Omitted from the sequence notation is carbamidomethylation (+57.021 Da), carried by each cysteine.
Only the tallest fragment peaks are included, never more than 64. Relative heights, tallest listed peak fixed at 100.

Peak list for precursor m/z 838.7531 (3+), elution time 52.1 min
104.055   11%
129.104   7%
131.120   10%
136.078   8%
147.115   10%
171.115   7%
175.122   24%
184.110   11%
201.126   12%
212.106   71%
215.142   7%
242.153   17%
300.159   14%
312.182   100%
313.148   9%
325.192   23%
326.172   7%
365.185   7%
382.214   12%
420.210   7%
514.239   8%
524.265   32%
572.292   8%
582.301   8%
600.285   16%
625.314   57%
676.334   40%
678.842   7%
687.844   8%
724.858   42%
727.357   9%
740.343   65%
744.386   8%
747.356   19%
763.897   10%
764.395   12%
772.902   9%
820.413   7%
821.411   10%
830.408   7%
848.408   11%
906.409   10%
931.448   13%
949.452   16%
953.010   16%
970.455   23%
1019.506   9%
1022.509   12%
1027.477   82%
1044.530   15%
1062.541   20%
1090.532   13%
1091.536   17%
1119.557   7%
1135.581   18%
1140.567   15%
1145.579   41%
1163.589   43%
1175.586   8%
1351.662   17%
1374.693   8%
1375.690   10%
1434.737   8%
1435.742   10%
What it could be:
- IADYHFTTLTPNLGMVDTPDHR (confidence 99%)
Molecular formula: C111H168N30O35S | Calculated monoisotopic mass: 2513.2009 Da | Mass error: +14.5 ppm | Bond coverage: 17 of 21
Fragment matches:
175.122,y1
312.182,y2
524.265,y4
625.314,y5
740.343,y6
420.210,y7²⁺
970.455,y8
1027.477,y9
514.239,y9²⁺
1140.567,y10
1351.662,y12
676.334,y12²⁺
300.159,b3
600.285,b5
747.356,b6
848.408,b7
949.452,b8
1062.541,b9
1163.589,b10
582.301,b10²⁺
1374.693,b12
687.844,b12²⁺
744.386,b13²⁺
772.902,b14²⁺
1044.530,b19²⁺
931.448,b8-H2O
1145.579,b10-H2O
678.842,b12-H2O²⁺
763.897,b14-H2O²⁺
764.395,b14-NH3²⁺
572.292,a5
820.413,a7
171.115,LG internal
184.110,PN-CO internal
212.106,PN internal
215.142,TL internal
325.192,PNL internal
382.214,PNLG internal
104.055,imm(M)
136.078,imm(Y)
1375.690,b12 13C

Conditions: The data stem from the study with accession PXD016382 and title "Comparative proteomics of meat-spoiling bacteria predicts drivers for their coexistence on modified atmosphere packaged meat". Experimental condition: material: bacterial cells; medium: meat simulation medium; time: exponential growth phase. Proteins were proteolysed with trypsin. Fragment spectra were generated by HCD and measured on Q Exactive HF-X.